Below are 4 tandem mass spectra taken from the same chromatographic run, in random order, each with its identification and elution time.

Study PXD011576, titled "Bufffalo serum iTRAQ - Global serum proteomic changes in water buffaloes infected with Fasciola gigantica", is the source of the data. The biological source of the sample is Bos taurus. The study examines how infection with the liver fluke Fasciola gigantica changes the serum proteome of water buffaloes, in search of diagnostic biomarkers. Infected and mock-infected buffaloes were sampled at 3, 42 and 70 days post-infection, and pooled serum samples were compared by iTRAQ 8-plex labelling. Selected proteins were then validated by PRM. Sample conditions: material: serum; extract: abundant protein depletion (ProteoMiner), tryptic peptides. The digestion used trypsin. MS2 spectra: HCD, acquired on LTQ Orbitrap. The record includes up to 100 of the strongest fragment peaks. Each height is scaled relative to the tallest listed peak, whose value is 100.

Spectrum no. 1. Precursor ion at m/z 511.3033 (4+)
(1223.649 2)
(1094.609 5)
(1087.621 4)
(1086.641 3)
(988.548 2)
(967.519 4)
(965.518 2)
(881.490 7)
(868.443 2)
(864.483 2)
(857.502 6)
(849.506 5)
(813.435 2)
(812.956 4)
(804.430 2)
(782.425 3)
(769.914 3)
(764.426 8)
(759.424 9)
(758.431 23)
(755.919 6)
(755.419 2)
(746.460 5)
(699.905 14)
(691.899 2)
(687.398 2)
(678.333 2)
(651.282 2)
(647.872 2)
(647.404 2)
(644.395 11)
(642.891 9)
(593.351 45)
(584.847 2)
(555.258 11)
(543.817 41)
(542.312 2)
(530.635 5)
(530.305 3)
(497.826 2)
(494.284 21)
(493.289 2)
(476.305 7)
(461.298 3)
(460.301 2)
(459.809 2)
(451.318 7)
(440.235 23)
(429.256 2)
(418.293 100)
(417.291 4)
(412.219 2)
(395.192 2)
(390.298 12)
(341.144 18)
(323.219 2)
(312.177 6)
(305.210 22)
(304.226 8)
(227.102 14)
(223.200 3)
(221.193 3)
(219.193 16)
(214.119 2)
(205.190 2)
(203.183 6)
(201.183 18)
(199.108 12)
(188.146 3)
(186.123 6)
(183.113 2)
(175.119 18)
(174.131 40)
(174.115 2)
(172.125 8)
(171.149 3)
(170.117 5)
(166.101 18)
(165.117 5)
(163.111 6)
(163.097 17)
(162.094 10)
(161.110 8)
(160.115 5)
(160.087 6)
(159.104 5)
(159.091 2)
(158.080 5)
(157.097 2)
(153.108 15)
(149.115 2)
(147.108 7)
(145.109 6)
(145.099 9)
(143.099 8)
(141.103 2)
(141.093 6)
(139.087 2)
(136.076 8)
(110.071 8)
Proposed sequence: (+304.21)-LPENVVVK(+304.21)DQHR
Chance of being right: 99%
Alternative assignments: none
Annotation:
175.119,y1
312.177,y2
440.235,y3
555.258,y4
494.284,y5^2
1086.641,y6
543.817,y6^2
593.351,y7^2
642.891,y8^2
699.905,y9^2
764.426,y10^2
812.956,y11^2
542.312,y11^3
418.293,b1
644.395,b3
758.431,b4
857.502,b5
584.847,y7-17^2
755.419,y10-18^2
755.919,y10-17^2
804.430,y11-17^2
390.298,a1
186.123,int. NV-28
199.108,int. PE-28
214.119,int. NV
227.102,int. PE
341.144,int. PEN
647.404,int. VK(+304.21)D
110.071,immonium H
305.210,intact tag
tR = 41.3 min

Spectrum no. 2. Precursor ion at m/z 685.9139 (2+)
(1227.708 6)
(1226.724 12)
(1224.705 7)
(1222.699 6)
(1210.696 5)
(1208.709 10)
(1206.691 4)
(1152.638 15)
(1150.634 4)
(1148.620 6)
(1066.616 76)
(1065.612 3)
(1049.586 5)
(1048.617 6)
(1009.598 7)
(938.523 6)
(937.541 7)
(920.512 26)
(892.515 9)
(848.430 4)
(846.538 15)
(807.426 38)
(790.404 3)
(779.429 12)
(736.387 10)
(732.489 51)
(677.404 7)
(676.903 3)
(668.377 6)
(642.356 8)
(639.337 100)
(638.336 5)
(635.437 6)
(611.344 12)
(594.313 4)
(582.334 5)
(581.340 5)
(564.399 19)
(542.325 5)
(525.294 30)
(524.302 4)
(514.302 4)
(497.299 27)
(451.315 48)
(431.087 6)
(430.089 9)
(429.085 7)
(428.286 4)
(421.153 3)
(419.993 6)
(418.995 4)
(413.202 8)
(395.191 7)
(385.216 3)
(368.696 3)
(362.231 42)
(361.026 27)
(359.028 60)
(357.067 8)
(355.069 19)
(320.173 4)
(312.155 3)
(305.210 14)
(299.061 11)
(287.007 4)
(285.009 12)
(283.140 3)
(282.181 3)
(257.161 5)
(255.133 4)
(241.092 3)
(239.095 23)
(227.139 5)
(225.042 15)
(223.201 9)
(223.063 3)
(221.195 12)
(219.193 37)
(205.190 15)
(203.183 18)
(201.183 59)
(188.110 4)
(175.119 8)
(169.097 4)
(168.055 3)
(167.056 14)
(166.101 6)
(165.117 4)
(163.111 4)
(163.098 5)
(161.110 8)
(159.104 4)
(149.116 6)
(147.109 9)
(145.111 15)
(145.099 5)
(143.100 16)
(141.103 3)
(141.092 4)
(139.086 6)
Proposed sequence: (+304.21)-GYNPALK(+304.21)
Chance of being right: 99%
Alternative assignments: none
Annotation:
451.315,y1
564.399,y2
635.437,y3
732.489,y4
846.538,y5
1009.598,y6
362.231,b1
525.294,b2
639.337,b3
736.387,b4
807.426,b5
920.512,b6
790.404,b5-17
497.299,a2
611.344,a3
779.429,a5
892.515,a6
676.903,precursor-18^2
677.404,precursor-17^2
282.181,int. PAL
283.140,int. NPA
305.210,intact tag
tR = 27.1 min

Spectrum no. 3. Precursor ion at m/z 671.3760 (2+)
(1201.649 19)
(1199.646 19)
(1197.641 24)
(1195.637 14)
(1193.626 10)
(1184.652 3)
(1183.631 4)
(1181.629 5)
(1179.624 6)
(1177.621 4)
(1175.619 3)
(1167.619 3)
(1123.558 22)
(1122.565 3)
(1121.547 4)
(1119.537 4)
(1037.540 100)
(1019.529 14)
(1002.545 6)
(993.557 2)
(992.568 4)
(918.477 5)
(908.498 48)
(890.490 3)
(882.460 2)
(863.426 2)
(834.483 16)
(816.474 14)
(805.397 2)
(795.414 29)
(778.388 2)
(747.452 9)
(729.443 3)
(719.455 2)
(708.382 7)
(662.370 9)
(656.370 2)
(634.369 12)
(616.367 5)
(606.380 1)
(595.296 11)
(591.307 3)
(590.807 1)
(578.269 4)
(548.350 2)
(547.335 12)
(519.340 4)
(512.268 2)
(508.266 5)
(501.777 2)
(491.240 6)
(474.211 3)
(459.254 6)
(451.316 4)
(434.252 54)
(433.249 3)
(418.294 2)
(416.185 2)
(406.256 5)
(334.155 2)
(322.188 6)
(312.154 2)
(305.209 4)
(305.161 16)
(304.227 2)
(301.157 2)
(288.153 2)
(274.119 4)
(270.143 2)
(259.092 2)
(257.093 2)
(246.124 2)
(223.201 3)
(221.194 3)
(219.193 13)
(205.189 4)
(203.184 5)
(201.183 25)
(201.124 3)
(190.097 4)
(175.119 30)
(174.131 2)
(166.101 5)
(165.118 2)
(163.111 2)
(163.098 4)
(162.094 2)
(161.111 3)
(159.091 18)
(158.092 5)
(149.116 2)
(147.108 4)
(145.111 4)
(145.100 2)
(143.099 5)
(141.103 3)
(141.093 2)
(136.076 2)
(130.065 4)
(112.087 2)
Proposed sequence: (+304.21)-Q(+0.98)ISLSWFR
Chance of being right: 99%
Alternative assignments: none
Annotation:
175.119,y1
322.188,y2
508.266,y3
595.296,y4
708.382,y5
795.414,y6
908.498,y7
434.252,b1
547.335,b2
634.369,b3
747.452,b4
834.483,b5
1167.619,b7
158.092,y1-17
305.161,y2-17
491.240,y3-17
578.269,y4-17
778.388,y6-17
890.490,y7-18
616.367,b3-18
729.443,b4-18
816.474,b5-18
1002.545,b6-18
406.256,a1
519.340,a2
606.380,a3
719.455,a4
662.370,precursor-18^2
201.124,int. IS
246.124,int. SW-28
270.143,int. SLS-18
274.119,int. SW
288.153,int. SLS
334.155,int. WF
112.087,immonium R-17
159.091,immonium W
305.209,intact tag
tR = 59.9 min

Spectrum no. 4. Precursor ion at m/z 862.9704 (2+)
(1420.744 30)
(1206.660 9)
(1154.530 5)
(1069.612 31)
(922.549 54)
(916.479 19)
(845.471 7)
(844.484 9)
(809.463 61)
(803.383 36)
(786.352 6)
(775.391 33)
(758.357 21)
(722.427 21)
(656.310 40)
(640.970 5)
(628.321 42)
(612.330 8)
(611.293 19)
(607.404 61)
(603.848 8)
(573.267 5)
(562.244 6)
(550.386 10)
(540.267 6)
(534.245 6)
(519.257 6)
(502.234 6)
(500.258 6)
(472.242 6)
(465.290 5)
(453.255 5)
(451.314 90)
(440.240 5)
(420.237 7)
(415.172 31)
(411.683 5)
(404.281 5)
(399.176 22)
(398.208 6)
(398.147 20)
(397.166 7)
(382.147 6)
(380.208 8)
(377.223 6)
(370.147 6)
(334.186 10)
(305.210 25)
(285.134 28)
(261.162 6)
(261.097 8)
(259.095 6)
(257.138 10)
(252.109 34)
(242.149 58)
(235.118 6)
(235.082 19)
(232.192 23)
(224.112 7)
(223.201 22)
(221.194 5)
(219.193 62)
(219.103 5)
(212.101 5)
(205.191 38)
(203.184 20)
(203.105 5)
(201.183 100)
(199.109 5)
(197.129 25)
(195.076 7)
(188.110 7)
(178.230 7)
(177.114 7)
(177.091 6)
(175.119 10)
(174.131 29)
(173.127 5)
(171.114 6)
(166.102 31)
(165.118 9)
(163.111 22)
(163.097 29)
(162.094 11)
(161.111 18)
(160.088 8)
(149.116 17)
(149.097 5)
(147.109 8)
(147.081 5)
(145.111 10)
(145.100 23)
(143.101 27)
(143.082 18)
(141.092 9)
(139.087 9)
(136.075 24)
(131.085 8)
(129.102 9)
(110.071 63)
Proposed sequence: AAVYNHFISDGVK(+304.21)
Chance of being right: 99%
Alternative assignments: none
Annotation:
451.314,y1
550.386,y2
607.404,y3
722.427,y4
809.463,y5
922.549,y6
1069.612,y7
1206.660,y8
603.848,y8^2
143.082,b2
242.149,b3
519.257,b5
656.310,b6
803.383,b7
916.479,b8
502.234,b5-17
786.352,b7-17
628.321,a6
775.391,a7
399.176,int. NHF
415.172,int. YNH
110.071,immonium H
136.075,immonium Y
305.210,intact tag
tR = 40.4 min